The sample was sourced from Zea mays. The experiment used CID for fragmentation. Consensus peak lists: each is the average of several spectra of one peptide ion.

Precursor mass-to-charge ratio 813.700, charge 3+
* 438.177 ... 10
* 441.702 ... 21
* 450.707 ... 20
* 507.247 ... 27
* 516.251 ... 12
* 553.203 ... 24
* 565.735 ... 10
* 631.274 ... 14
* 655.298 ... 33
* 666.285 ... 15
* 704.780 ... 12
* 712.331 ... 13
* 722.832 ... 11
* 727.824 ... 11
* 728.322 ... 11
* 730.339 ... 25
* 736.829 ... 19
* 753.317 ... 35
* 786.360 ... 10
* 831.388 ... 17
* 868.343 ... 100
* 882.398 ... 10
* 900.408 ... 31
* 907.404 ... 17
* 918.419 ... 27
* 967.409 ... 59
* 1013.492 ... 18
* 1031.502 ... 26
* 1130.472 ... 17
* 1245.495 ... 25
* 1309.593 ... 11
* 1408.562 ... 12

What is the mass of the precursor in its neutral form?
2438.078 Da, i.e. (m/z − 1.00728) × 3.

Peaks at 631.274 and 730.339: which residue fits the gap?
Difference 99.065, in line with valine (V) (residue mass 99.068).

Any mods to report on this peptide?
Yes, as follows: carbamidomethylation on C19.

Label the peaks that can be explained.
y3	438.18
b9-H2O^2+	450.71
b10-H2O^2+	507.25
b10^2+	516.25
y4	553.20
y9^2+	565.74
b6	631.27
b12^2+	655.30
y5	666.29
y11^2+	704.78
b7-H2O	712.33
b13-H2O^2+	727.82
b13-H2O^2+ isotope	728.32
b7	730.34
b13^2+	736.83
y6	753.32
b14^2+	786.36
b8	831.39
y7	868.34
b9-H2O	900.41
b9	918.42
y8	967.41
b10-H2O	1013.49
b10	1031.50
y9	1130.47
y10	1245.50
b12	1309.59
y11	1408.56

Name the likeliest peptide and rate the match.
FHSSATVTSLYDYVDSLDC(+57.02)MK
Match confidence: very strong, 99%

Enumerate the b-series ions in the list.
b6, b7, b8, b9, b10, b12, b13 and b14.

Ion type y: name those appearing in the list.
y3, y4, y5, y6, y7, y8, y9, y10 and y11.

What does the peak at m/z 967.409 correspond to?
The peak at m/z 967.409 is the ion y8, which here means the last 8 residues (VDSLDCMK), charge 1+.

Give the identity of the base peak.
The m/z 868.343 peak is y7, meaning the last 7 residues (DSLDCMK), charge 1+.